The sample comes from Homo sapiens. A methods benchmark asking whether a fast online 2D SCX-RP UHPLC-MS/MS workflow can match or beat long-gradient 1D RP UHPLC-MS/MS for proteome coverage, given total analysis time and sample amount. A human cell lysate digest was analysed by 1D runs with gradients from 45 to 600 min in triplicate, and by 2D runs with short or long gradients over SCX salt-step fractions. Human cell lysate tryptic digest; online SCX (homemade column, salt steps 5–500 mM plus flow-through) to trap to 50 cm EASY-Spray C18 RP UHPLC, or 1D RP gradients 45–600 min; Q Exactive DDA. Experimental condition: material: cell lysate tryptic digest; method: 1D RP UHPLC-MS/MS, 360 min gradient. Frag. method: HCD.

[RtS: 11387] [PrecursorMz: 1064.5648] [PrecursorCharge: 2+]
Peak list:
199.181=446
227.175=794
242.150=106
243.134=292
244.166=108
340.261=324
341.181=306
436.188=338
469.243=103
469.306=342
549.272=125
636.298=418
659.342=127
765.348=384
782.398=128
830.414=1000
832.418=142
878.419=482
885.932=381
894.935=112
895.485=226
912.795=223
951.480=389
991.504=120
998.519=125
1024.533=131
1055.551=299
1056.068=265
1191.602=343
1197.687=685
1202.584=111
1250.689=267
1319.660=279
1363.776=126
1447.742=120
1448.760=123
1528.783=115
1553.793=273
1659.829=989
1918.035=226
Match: LILEPDKQEALIESLC(+57.02)EK
Assignment confidence: 99%
Monoisotopic mass: 2127.1133 Da; Mass error: +0.8 ppm; Bond coverage: 12 of 17; Source protein: Eukaryotic translation initiation factor 3 subunit M (EIF3M, Q7L2H7); Position in protein: 72-89; Precursor neutral mass: 2127.115 Da; Order not shown by the fragments: P5-D6, E9-A10, C16-K18
Peaks accounted for:
a2	199.181
b2	227.175
int(LE)	243.134
b3	340.261
int(PDK)	341.181
y3	436.188
int(PDKQ)	469.243
b4	469.306
y4	549.272
y5	636.298
y6	765.348
y14++	830.414
y7	878.419
y15-H2O++	885.932
y15++	894.935
y16++	951.480
y8	991.504
precursor-H2O++	1055.551
precursor-NH3++	1056.068
y10	1191.602
b11	1250.689
y11	1319.660
b12	1363.776
y12	1447.742
y14	1659.829